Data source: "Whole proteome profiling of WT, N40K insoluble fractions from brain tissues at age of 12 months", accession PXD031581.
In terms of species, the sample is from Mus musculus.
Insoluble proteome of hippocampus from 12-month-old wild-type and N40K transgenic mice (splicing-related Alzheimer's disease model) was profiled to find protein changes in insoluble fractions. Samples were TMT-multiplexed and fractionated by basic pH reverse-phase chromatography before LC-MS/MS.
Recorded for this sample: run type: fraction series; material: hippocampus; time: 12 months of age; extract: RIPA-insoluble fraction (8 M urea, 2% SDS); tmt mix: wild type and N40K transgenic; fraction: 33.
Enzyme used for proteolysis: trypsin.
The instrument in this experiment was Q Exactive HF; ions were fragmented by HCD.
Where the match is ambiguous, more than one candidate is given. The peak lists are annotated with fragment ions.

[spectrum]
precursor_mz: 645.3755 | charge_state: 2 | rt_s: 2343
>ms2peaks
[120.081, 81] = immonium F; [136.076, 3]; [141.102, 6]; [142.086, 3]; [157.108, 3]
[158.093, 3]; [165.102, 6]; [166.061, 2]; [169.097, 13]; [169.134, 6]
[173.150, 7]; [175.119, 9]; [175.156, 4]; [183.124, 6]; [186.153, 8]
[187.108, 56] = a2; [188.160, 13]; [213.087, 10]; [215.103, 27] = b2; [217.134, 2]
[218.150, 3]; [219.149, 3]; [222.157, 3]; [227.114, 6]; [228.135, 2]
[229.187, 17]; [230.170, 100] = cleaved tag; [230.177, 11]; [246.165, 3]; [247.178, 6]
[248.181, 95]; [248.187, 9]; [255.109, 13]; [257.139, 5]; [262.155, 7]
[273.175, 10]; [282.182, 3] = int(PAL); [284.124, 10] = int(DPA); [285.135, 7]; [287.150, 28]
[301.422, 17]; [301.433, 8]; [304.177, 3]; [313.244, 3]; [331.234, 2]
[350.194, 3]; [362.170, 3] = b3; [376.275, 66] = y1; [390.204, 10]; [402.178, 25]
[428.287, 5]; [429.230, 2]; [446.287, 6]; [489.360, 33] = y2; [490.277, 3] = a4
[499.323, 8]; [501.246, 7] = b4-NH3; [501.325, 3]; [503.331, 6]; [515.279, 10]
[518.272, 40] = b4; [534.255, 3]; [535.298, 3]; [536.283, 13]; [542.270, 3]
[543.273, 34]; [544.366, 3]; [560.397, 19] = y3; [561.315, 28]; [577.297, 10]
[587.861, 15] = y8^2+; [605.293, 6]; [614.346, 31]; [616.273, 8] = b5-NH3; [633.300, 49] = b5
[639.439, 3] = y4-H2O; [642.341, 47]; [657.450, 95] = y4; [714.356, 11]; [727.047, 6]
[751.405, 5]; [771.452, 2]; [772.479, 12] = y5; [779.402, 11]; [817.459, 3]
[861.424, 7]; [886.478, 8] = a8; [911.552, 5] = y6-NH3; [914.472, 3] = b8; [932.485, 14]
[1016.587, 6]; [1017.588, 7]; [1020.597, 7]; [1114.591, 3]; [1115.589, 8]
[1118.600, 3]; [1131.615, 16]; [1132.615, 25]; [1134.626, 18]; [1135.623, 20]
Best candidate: DVFRDPALK(tmt)
Est. probability: 0.99
Mods: a TMT 6/10/11-plex tag on K9; Elemental formula: C56[13C]4H97N14[15N]O16; Mass error: +1.7 ppm; Backbone bonds with an ion: 8 of 8; Residues the ladder does not order: none